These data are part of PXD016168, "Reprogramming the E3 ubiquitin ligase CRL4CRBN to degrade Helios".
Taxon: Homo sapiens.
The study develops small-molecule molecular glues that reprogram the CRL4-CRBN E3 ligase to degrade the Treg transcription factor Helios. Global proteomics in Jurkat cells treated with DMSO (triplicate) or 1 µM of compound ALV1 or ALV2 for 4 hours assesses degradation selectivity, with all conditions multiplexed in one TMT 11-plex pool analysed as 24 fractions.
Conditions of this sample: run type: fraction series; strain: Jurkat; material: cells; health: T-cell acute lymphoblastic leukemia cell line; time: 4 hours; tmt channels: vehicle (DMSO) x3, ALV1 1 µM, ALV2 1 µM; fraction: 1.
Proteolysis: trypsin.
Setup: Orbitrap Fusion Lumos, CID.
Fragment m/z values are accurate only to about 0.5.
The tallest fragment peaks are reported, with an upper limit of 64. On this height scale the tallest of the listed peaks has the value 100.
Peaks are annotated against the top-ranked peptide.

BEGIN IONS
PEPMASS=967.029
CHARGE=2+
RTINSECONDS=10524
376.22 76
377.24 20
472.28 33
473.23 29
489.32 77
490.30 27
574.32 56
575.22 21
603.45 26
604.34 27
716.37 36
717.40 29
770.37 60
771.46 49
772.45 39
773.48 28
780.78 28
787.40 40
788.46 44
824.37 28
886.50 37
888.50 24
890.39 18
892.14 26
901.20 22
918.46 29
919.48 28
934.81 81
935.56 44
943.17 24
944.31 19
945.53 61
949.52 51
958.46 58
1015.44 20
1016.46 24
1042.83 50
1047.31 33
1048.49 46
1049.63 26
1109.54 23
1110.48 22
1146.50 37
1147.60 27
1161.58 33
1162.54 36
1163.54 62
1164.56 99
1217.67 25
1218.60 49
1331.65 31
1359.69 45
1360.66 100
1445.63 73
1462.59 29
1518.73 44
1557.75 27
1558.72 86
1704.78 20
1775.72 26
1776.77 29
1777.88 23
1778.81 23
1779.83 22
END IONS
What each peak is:
y1 +K(tmt) 376.22
y2 +L 489.32
y3 +D 604.34
y5 +PA 772.45
y6 +N 886.50
y7 +E 1015.44
y8 +M 1146.50
y9 +A 1217.67
b2 +(tmt)-LE 472.28
b3 +M 603.45
b4 +I 716.37
b5 +A 787.40
b6 +M 918.46
b8 +EN 1161.58
b12 1557.75
p-H2O++ 958.46
y1 13C 377.24
y2 13C 490.30
y8 13C 1147.60
Sequence: (tmt)-LEMIAMENPADLK(tmt) - 0.99
Modifications: a TMT 6/10/11-plex tag on the N-terminus and a TMT 6/10/11-plex tag on K13
Calculated monoisotopic mass: 1932.0466 Da
Cleavages seen: 10 of 12
Observed mass: 1932.043 Da
Stretches of unproven order: L1-E2, P9-A10